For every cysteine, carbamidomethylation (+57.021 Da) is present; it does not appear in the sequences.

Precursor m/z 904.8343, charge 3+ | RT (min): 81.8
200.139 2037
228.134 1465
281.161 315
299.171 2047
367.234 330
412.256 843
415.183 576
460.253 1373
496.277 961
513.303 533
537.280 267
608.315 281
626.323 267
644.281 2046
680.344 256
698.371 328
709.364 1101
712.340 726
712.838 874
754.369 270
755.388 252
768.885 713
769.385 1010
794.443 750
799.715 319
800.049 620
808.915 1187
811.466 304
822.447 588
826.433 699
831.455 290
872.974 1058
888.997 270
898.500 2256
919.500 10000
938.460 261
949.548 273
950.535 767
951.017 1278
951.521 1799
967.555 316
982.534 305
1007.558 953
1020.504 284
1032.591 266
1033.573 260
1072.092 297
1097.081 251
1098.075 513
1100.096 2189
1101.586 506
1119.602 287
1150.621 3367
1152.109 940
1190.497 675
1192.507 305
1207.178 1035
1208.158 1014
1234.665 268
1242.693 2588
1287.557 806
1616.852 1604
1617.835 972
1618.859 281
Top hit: QVAITGQLGVKPQTGNSIPLTATNFR selected as M+1 - 90%
Modifications: none
Share of listed intensity explained: 70%
Bond coverage: 14 of 25
Source protein: Nuclear factor related to kappa-B-binding protein (NFRKB, Q6P4R8)
Position in protein: 921-946
Observed mass: 2711.481 Da (M+1 peak)
Fragment ions:
200.139 a2
228.134 b2
281.161 b3-H2O
299.171 b3
412.256 b4
460.253 y8 2+
496.277 b5-NH3
513.303 b5
537.280 y4
608.315 y5
709.364 y6
794.443 b8-NH3
808.915 y15 2+
811.466 b8
822.447 y7
831.455 b17-H2O 2+
872.974 y16 2+
898.500 p-H2O 3+
919.500 y8
949.548 b10-H2O
950.535 b10-NH3
951.017 y18 2+
951.521 y18 2+ 13C
967.555 b10
1007.558 y19 2+
1032.591 y9
1100.096 y21 2+
1150.621 y22 2+
1242.693 y24 2+
1616.852 y15

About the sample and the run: The sample was taken from Homo sapiens. The sample: strain: U2OS; treatment: untreated; time: 0 h; extract: His10-SUMO-2 conjugate purification (denaturing). Protease for the digest: trypsin. The spectra were recorded with HCD fragmentation.